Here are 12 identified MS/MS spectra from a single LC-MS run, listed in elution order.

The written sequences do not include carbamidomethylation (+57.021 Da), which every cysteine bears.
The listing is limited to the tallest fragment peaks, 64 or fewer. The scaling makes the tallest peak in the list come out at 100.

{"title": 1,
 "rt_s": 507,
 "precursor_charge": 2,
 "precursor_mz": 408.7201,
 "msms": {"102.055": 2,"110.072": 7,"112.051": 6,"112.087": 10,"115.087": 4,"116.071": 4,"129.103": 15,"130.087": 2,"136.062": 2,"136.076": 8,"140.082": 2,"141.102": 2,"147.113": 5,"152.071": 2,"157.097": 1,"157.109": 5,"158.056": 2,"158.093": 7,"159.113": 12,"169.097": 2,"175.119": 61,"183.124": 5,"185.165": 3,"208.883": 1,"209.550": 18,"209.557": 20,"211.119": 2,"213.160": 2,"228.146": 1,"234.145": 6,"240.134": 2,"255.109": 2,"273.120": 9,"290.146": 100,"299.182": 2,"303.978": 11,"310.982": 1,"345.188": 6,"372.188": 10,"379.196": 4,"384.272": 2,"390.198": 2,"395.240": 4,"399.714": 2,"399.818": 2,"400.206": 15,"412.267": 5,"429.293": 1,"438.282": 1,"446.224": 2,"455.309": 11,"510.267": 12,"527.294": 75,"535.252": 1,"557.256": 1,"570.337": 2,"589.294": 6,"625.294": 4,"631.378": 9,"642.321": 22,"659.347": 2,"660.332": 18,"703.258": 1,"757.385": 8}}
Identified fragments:
  175.119 y(1)
  290.146 y(2)
  589.294 y(5)
  660.332 y(6)
  228.146 b(2)
  299.182 b(3)
  412.267 b(4)
  527.294 b(5)
  642.321 b(6)
  157.109 y(1)-H2O
  158.093 y(1)-NH3
  273.120 y(2)-NH3
  211.119 b(2)-NH3
  395.240 b(4)-NH3
  510.267 b(5)-NH3
  625.294 b(6)-NH3
  384.272 a(4)
  399.714 p-H2O²⁺
  400.206 p-NH3²⁺
  112.087 imm(R-NH3)
Best hit: RAALDDR (confidence 99%)
PTMs: none | Calculated monoisotopic mass: 815.4250 Da

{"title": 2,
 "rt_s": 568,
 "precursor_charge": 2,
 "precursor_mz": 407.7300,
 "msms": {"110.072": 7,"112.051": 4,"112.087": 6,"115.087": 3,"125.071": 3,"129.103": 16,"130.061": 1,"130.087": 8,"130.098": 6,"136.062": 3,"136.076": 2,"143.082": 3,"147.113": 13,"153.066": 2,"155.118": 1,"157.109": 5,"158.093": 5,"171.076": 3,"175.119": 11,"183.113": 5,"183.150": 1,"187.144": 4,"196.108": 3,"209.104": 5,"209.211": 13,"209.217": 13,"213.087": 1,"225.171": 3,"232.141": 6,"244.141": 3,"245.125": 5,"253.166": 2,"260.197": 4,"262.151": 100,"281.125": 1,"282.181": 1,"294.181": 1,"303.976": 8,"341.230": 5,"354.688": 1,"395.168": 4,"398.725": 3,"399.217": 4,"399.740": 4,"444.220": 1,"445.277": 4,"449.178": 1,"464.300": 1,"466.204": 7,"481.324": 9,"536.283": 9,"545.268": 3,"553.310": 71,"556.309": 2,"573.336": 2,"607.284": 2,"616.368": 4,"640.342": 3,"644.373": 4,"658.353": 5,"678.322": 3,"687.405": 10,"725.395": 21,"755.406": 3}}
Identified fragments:
  175.119 y(1)
  262.151 y(2)
  545.268 y(5)
  658.353 y(6)
  341.230 b(3)
  553.310 b(5)
  640.342 b(6)
  157.109 y(1)-H2O
  158.093 y(1)-NH3
  244.141 y(2)-H2O
  245.125 y(2)-NH3
  253.166 b(2)-NH3
  536.283 b(5)-NH3
  398.725 p-H2O²⁺
  399.217 p-NH3²⁺
  213.087 internal PD
  282.181 internal LAP
  112.087 imm(R-NH3)
Best hit: RLAPDSR (confidence 99%)
PTMs: none | Calculated monoisotopic mass: 813.4457 Da

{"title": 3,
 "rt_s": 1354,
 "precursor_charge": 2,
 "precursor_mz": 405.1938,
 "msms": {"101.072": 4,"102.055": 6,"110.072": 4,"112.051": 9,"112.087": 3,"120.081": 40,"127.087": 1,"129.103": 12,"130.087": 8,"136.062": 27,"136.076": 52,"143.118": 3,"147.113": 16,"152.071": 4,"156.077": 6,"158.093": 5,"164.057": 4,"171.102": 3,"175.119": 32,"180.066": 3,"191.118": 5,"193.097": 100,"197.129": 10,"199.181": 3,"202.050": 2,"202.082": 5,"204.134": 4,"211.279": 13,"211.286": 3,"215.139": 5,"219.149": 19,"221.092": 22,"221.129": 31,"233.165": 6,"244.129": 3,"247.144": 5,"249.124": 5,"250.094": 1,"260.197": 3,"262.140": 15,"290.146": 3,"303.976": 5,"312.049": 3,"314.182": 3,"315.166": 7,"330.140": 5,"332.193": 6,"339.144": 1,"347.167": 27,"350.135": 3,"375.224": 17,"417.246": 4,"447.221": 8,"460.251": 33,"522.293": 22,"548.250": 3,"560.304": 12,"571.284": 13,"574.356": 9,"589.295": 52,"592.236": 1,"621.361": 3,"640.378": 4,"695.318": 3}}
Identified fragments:
  175.119 y(1)
  290.146 y(2)
  347.167 y(3)
  460.251 y(4)
  589.295 y(5)
  221.092 b(2)
  350.135 b(3)
  158.093 y(1)-NH3
  330.140 y(3)-NH3
  571.284 y(5)-H2O
  193.097 a(2)
  102.055 imm(E)
  112.087 imm(R-NH3)
  136.076 imm(Y)
Best hit: GYEIGDR (confidence 98%)
PTMs: none | Calculated monoisotopic mass: 808.3715 Da

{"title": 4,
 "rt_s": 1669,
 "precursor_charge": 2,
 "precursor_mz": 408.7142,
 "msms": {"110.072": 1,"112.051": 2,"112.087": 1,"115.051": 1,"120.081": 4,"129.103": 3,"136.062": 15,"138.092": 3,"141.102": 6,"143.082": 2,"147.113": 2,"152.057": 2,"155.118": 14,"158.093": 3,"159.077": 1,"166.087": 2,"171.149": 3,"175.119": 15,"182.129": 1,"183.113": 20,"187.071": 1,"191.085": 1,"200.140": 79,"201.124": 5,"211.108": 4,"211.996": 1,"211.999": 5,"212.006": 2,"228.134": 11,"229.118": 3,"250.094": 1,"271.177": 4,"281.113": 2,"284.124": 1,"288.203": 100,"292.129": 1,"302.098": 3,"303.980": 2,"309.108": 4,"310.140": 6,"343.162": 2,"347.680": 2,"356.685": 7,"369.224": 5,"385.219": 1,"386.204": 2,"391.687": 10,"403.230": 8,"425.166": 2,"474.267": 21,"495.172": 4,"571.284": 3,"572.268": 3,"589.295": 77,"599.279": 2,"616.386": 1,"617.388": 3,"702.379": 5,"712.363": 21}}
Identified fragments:
  175.119 y(1)
  288.203 y(2)
  403.230 y(3)
  474.267 y(4)
  589.295 y(5)
  702.379 y(6)
  228.134 b(2)
  343.162 b(3)
  158.093 y(1)-NH3
  271.177 y(2)-NH3
  385.219 y(3)-H2O
  386.204 y(3)-NH3
  571.284 y(5)-H2O
  572.268 y(5)-NH3
  211.108 b(2)-NH3
  200.140 a(2)
  159.077 internal DA-CO
  187.071 internal DA
  201.124 internal LD-CO
  229.118 internal LD
  302.098 internal DAD
  112.087 imm(R-NH3)
Best hit: NLDADLR (confidence 99%)
PTMs: none | Calculated monoisotopic mass: 815.4137 Da

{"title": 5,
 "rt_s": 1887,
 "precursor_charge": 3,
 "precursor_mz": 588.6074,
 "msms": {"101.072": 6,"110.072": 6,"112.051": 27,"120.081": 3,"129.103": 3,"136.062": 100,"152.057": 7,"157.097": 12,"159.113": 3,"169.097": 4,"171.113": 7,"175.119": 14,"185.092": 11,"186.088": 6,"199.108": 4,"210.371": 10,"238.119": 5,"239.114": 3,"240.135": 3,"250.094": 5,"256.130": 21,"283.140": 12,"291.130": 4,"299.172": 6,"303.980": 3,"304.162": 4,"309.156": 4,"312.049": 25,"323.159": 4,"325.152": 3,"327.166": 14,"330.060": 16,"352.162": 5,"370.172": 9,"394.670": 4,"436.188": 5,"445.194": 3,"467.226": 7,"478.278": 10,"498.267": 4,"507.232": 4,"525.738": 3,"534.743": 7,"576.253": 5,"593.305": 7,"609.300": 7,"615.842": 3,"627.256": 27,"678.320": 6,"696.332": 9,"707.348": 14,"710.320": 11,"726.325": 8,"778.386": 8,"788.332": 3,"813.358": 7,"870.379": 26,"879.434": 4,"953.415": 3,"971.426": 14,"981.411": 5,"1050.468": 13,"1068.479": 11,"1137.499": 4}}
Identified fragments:
  175.119 y(1)
  304.162 y(2)
  467.226 y(3)
  627.256 y(4)
  726.325 y(5)
  813.358 y(6)
  870.379 y(7)
  971.426 y(8)
  1068.479 y(9)
  534.743 y(9)²⁺
  185.092 b(2)
  256.130 b(3)
  327.166 b(4)
  609.300 b(7)
  696.332 b(8)
  953.415 y(8)-H2O
  1050.468 y(9)-H2O
  525.738 y(9)-H2O²⁺
  1137.499 y(10)-H2O
  710.320 y(13)-H2O²⁺
  238.119 b(3)-H2O
  309.156 b(4)-H2O
  678.320 b(8)-H2O
  157.097 a(2)
  299.172 a(4)
  169.097 internal PA
  171.113 internal PT-CO
  186.088 internal GQ
  199.108 internal PT
  240.135 internal PAA
  283.140 internal PGQ
  370.172 internal PGQS
  101.072 imm(Q)
Best hit: SPAAPGQSPTGSVCYER (confidence 99%)
PTMs: only the fixed ones | Calculated monoisotopic mass: 1762.7944 Da

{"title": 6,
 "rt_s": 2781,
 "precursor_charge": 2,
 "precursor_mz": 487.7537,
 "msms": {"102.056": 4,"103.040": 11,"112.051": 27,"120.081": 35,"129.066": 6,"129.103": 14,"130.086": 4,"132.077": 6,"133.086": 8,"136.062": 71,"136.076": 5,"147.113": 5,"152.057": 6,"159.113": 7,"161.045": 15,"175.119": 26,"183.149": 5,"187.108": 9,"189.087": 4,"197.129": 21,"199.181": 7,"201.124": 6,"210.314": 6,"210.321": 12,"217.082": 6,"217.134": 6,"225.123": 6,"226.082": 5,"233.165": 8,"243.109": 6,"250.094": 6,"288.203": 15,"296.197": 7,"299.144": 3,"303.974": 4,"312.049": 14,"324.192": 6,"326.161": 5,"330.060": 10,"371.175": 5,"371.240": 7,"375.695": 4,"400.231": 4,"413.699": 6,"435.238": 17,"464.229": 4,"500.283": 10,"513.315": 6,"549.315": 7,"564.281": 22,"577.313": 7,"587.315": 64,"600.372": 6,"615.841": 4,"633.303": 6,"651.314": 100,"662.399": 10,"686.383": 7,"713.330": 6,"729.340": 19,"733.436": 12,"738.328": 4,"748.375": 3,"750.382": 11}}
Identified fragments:
  175.119 y(1)
  288.203 y(2)
  435.238 y(3)
  564.281 y(4)
  651.314 y(5)
  326.161 y(5)²⁺
  750.382 y(6)
  375.695 y(6)²⁺
  225.123 b(2)
  324.192 b(3)
  371.240 y(3)-CH4SO
  500.283 y(4)-CH4SO
  587.315 y(5)-CH4SO
  633.303 y(5)-H2O
  686.383 y(6)-CH4SO
  197.129 a(2)
  296.197 a(3)
  102.056 imm(E)
Best hit: (pyro)-QIVSEM(ox)LR (confidence 99%)
PTMs: cyclisation to pyroglutamate on the N-terminus and oxidation on M6 | Calculated monoisotopic mass: 973.4903 Da

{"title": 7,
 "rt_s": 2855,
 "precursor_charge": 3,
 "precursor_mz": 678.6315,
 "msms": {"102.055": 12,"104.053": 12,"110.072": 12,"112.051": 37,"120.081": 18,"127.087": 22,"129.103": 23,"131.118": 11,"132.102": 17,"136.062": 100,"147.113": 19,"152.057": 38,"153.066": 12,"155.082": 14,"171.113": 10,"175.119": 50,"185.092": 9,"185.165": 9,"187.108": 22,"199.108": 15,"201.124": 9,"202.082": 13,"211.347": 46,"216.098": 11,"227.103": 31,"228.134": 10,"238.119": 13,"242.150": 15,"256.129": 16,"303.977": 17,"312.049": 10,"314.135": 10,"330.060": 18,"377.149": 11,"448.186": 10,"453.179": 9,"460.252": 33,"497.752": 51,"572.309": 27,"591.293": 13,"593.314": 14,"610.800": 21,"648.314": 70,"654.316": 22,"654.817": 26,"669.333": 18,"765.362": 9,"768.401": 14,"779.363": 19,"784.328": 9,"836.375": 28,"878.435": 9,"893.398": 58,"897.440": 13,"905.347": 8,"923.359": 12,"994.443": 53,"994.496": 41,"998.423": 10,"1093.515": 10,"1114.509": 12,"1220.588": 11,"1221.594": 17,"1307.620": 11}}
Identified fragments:
  175.119 y(1)
  460.252 y(4)
  591.293 y(5)
  648.314 y(6)
  836.375 y(8)
  893.398 y(9)
  994.443 y(10)
  1093.515 y(11)
  171.113 b(2)
  228.134 b(3)
  923.359 b(10)-H2O
  202.082 internal GGS
  216.098 internal TGG
  104.053 imm(M)
Best hit: LGGSM(ox)SGM(ox)STVTGGMGMGLDR (confidence 99%)
PTMs: oxidation on M5 and oxidation on M8 | Calculated monoisotopic mass: 2032.8686 Da

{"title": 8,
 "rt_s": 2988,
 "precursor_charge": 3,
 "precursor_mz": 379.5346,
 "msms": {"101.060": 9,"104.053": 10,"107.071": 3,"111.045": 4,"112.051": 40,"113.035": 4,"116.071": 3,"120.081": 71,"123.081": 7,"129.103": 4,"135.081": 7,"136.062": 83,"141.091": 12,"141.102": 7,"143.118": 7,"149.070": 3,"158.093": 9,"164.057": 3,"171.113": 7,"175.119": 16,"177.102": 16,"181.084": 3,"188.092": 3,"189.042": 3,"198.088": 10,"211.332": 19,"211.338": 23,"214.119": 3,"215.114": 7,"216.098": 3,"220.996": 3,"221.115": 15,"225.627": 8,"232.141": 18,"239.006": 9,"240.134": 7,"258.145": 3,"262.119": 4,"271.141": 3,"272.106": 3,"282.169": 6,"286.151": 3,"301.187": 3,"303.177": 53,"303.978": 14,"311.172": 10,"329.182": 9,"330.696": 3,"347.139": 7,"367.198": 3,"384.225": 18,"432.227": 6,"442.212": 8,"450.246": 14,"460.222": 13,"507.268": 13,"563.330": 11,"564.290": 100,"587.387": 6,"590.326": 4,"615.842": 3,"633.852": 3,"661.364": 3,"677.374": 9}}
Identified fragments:
  175.119 y(1)
  232.141 y(2)
  303.177 y(3)
  450.246 y(4)
  225.627 y(4)²⁺
  507.268 y(5)
  564.290 y(6)
  677.374 y(7)
  171.113 b(2)
  258.145 b(3)
  329.182 b(4)
  460.222 b(5)
  158.093 y(1)-NH3
  215.114 y(2)-NH3
  286.151 y(3)-NH3
  240.134 b(3)-H2O
  311.172 b(4)-H2O
  442.212 b(5)-H2O
  143.118 a(2)
  301.187 a(4)
  432.227 a(5)
  198.088 internal GSA-H2O
  216.098 internal GSA
  262.119 internal GGF
  347.139 internal GSAM
  104.053 imm(M)
  120.081 imm(F)
Best hit: LGSAMIGGFAGR (confidence 99%)
PTMs: none | Calculated monoisotopic mass: 1135.5808 Da

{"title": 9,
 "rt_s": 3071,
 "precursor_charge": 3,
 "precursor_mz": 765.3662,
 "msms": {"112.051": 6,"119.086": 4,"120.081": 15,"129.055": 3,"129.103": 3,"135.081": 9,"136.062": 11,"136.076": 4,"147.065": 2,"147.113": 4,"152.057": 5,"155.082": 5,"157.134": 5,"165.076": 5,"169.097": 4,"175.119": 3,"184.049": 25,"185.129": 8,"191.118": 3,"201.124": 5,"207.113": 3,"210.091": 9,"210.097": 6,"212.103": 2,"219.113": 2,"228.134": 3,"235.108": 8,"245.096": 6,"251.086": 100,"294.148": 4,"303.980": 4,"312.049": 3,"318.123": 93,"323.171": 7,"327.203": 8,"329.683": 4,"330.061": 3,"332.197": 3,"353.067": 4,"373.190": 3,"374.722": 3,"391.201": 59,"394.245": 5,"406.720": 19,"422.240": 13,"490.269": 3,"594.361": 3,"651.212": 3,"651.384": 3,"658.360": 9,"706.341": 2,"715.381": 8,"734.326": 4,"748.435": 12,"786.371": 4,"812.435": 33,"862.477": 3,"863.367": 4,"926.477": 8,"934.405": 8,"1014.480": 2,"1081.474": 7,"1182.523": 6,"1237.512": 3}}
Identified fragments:
  147.113 y(1)
  294.148 y(2)
  391.201 y(3)
  490.269 y(4)
  658.360 y(6)
  329.683 y(6)²⁺
  715.381 y(7)
  812.435 y(8)
  406.720 y(8)²⁺
  926.477 y(9)
  185.129 b(2)
  332.197 b(3)
  706.341 b(7)
  129.103 y(1)-H2O
  327.203 y(3)-CH4SO
  373.190 y(3)-H2O
  594.361 y(6)-CH4SO
  651.384 y(7)-CH4SO
  748.435 y(8)-CH4SO
  374.722 y(8)-CH4SO²⁺
  862.477 y(9)-CH4SO
  786.371 y(17)-NH3²⁺
  1237.512 b(14)-H2O
  157.134 a(2)
  323.171 internal PGPA
  422.240 internal PGPAV
  120.081 imm(F)
Best hit: LAFSTADSGGGM(ox)SGLNPGPAVPM(ox)K (confidence 90%)
PTMs: oxidation on M12 and oxidation on M23 | Calculated monoisotopic mass: 2293.0719 Da

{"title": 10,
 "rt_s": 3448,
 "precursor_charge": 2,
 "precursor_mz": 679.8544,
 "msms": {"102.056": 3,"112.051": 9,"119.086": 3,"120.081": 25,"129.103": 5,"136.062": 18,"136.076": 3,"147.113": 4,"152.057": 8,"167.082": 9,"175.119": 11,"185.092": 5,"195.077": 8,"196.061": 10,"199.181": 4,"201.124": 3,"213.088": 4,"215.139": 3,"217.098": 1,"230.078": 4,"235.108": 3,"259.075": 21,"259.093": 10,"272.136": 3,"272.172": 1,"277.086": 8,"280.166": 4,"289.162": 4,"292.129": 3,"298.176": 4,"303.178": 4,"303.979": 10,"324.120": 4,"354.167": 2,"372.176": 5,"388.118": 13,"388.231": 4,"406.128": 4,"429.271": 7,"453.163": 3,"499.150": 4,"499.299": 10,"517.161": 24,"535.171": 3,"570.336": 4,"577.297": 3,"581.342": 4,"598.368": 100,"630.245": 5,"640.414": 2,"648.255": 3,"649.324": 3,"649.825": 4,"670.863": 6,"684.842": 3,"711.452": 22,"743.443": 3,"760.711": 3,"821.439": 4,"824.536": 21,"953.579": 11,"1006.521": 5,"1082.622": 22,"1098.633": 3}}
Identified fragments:
  175.119 y(1)
  289.162 y(2)
  388.231 y(3)
  598.368 y(5)
  711.452 y(6)
  824.536 y(7)
  953.579 y(8)
  1082.622 y(9)
  277.086 b(2)
  406.128 b(3)
  535.171 b(4)
  648.255 b(5)
  272.136 y(2)-NH3
  581.342 y(5)-NH3
  213.088 b(2)-CH4SO
  259.075 b(2)-H2O
  388.118 b(3)-H2O
  517.161 b(4)-H2O
  630.245 b(5)-H2O
  102.056 a(1)
  259.093 internal EE
  354.167 internal EEL-H2O
  372.176 internal EEL
Best hit: EM(ox)EELIPLVNR (confidence 99%)
PTMs: oxidation on M2 | Calculated monoisotopic mass: 1357.6912 Da

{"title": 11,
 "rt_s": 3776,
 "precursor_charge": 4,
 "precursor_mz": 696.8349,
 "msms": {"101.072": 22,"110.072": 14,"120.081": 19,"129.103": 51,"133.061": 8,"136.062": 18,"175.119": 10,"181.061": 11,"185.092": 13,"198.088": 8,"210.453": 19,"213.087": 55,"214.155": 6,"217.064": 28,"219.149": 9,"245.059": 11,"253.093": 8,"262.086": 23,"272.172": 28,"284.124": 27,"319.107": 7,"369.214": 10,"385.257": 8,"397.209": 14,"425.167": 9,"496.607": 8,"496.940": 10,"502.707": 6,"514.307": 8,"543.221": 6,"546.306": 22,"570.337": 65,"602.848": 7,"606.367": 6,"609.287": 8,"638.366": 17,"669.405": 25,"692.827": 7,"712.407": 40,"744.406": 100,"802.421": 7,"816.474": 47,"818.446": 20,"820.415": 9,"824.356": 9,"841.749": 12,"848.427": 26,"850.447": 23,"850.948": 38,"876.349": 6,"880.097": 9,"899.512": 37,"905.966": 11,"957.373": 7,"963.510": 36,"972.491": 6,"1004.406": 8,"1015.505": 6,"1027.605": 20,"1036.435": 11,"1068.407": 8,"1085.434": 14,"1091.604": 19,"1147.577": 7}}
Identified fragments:
  175.119 y(1)
  272.172 y(2)
  385.257 y(3)
  570.337 y(5)
  669.405 y(6)
  816.474 y(7)
  963.510 y(8)
  1091.604 y(9)
  546.306 y(9)²⁺
  602.848 y(10)²⁺
  638.366 y(11)²⁺
  744.406 y(13)²⁺
  496.607 y(13)³⁺
  850.447 y(15)²⁺
  1015.505 y(18)²⁺
  841.749 y(23)³⁺
  262.086 b(2)
  319.107 b(3)
  957.373 b(9)
  1085.434 b(10)
  543.221 b(10)²⁺
  899.512 y(8)-CH4SO
  1027.605 y(9)-CH4SO
  514.307 y(9)-CH4SO²⁺
  606.367 y(11)-CH4SO²⁺
  712.407 y(13)-CH4SO²⁺
  818.446 y(15)-CH4SO²⁺
  905.966 y(16)-NH3²⁺
  198.088 b(2)-CH4SO
  245.059 b(2)-NH3
  1068.407 b(10)-NH3
  185.092 internal PD-CO
  213.087 internal PD
  253.093 internal DH
  284.124 internal PDA
  397.209 internal PDAI
  425.167 internal PDPD
  609.287 internal PDPDAI
  101.072 imm(Q)
  110.072 imm(H)
  120.081 imm(F)
  496.940 y(13)³⁺ 13C
  850.948 y(15)²⁺ 13C
Best hit: M(ox)NGALDHSDQPDPDAIKM(ox)FVGQIPR (confidence 99%)
PTMs: oxidation on M1 and oxidation on M18 | Calculated monoisotopic mass: 2783.3007 Da

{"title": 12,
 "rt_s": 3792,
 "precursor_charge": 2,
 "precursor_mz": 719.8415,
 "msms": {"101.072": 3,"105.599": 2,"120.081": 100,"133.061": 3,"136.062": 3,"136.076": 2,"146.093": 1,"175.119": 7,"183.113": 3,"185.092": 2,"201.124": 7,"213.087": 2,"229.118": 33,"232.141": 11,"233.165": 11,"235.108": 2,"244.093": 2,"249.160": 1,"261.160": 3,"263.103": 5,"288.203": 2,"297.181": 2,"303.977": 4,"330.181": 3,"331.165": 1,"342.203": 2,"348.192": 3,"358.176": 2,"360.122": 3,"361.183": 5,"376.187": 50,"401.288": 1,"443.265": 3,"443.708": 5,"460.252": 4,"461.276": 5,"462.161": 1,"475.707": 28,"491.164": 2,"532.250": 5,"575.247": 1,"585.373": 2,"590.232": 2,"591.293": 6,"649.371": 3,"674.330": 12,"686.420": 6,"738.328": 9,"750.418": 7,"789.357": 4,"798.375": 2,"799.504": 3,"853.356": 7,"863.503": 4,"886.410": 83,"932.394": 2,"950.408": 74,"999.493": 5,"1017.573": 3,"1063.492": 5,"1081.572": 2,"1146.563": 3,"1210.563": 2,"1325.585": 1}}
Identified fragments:
  175.119 y(1)
  232.141 y(2)
  361.183 y(3)
  460.252 y(4)
  591.293 y(5)
  738.328 y(6)
  853.356 y(7)
  950.408 y(8)
  475.707 y(8)²⁺
  1063.492 y(9)
  532.250 y(9)²⁺
  1210.563 y(10)
  1325.585 y(11)
  229.118 b(2)
  376.187 b(3)
  674.330 y(6)-CH4SO
  789.357 y(7)-CH4SO
  886.410 y(8)-CH4SO
  932.394 y(8)-H2O
  443.708 y(8)-CH4SO²⁺
  999.493 y(9)-CH4SO
  1146.563 y(10)-CH4SO
  358.176 b(3)-H2O
  201.124 a(2)
  348.192 a(3)
  185.092 internal PD-CO
  213.087 internal PD
  233.165 internal FL-CO
  235.108 internal DF-CO
  261.160 internal FL
  263.103 internal DF
  360.122 internal PDM(ox)
  491.164 internal PDM(ox)M
  590.232 internal PDM(ox)MV
  120.081 imm(F)
Best hit: LDFLPDM(ox)MVEGR (confidence 95%)
PTMs: oxidation on M7 | Calculated monoisotopic mass: 1437.6632 Da

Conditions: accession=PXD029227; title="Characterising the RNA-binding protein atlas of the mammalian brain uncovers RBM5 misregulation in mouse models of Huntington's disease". The sample originates from Mus musculus. The sample: material: brain hemisphere dissociated cells; genotype: wild type (R6/2 littermate); treatment: UV cross-linked (254 nm); extract: oligo(dT) pull-down of RNA-bound peptides; method: Q Exactive HF, C18 nanoLC, DDA. For digestion, trypsin was used. Fragmentation method: HCD.